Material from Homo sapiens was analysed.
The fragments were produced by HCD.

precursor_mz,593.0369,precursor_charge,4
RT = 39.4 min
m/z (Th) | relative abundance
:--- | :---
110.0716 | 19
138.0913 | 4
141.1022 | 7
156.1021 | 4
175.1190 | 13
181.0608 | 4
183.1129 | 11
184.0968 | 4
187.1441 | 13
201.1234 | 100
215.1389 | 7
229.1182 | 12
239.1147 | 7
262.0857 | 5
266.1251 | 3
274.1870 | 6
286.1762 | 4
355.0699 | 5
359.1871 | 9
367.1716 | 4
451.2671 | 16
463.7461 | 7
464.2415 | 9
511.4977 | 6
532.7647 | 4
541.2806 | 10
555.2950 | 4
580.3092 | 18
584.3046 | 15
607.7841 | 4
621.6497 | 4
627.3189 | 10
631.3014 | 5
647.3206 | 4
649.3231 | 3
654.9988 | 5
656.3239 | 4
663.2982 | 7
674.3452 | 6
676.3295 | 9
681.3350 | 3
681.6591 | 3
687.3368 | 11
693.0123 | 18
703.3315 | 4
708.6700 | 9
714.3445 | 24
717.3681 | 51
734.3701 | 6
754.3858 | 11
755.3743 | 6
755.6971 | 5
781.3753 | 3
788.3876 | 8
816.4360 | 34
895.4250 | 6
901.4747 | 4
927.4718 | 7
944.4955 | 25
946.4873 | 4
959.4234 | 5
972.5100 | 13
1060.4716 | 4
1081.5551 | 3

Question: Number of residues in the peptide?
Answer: The peptide has 19 residues.

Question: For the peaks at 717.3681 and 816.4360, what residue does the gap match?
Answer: The interval measures 99.0679 and matches valine (V), residue mass 99.0684.

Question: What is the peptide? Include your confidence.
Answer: DLNM[+15.9949]ESRPVETHQVHEYLR (confidence 99%)

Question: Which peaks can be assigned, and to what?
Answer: 110.0716 Imm-H | 175.1190 y1 | 201.1234 a2 | 229.1182 b2 | 239.1147 internal TH | 262.0857 internal NM[+15.9949] | 266.1251 internal HQ | 359.1871 y5²⁺ | 367.1716 internal THQ | 451.2671 y3 | 463.7461 y7-H2O²⁺ | 464.2415 y7-NH3²⁺ | 532.7647 y8-NH3²⁺ | 541.2806 y8²⁺ | 555.2950 y13³⁺ | 580.3092 y4 | 584.3046 y14³⁺ | 627.3189 y15³⁺ | 647.3206 y10-H2O²⁺ | 656.3239 y10²⁺ | 676.3295 y16³⁺ | 714.3445 y17³⁺ | 717.3681 y5 | 754.3858 y12²⁺ | 816.4360 y6 | 895.4250 b15²⁺ | 927.4718 y7-NH3 | 944.4955 y7 | 959.4234 b8 | 1081.5551 y8

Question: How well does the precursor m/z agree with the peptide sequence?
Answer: The calculated value is m/z 593.0380, and the resulting error is -1.9 ppm.

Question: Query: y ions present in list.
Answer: y1, y3, y4, y5, y6, y7, y8, y10, y12, y13, y14, y15, y16 and y17.

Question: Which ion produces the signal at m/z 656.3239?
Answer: At m/z 656.3239: y10²⁺, corresponding to the last 10 residues (ETHQVHEYLR), charge 2+.